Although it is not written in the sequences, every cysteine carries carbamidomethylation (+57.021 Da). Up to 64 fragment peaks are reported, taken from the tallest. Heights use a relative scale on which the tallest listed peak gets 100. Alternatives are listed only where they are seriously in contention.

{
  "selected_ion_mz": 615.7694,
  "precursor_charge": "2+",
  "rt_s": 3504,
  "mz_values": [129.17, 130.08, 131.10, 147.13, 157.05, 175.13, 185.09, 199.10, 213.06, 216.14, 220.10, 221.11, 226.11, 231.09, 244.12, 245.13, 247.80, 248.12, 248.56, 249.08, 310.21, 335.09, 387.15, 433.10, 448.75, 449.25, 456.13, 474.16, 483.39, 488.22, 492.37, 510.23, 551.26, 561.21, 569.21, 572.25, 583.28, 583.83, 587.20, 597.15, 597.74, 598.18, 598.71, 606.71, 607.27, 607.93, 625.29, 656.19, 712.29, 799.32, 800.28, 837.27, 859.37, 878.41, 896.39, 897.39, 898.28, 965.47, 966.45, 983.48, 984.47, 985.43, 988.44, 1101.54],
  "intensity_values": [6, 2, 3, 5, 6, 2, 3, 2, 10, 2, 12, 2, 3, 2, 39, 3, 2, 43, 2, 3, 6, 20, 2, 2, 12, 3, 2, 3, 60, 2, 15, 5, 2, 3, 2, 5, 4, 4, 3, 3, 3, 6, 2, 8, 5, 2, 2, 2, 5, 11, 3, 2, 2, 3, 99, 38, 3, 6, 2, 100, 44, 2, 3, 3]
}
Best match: SCSPSSDSIYK (prob. 99%)
Mods: only the fixed ones | Share of listed intensity explained: 75% | Backbone bonds with an ion: 9 of 10 | Source protein: Embryonal Fyn-associated substrate (Efs, Q64355) | Location: 119-129 | Protein's organism: Mus musculus | Precursor neutral mass: 1229.524 Da
Interpreted peaks: y9 at 983.48; y8 at 896.39; y9-H2O(2+) at 483.39; y9 13C at 984.47; b2 at 248.12; y8 13C at 897.39; b3 at 335.09; y9(2+) or y4-H2O at 492.37; y8(2+) at 448.75; a2 at 220.10; y7 at 799.32; y9-H2O at 965.47; y1-H2O at 129.17; y2 at 310.21; y10(2+) at 572.25; y6 at 712.29; y1 at 147.13; y4 at 510.23; y7 13C at 800.28; y8-H2O at 878.41; y5 at 625.29

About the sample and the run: The sample under study is from Mus musculus. Protease: trypsin. Instrument: Orbitrap Fusion Lumos; fragmentation: HCD. Fragments were measured at unit resolution, so match them within 0.5 m/z.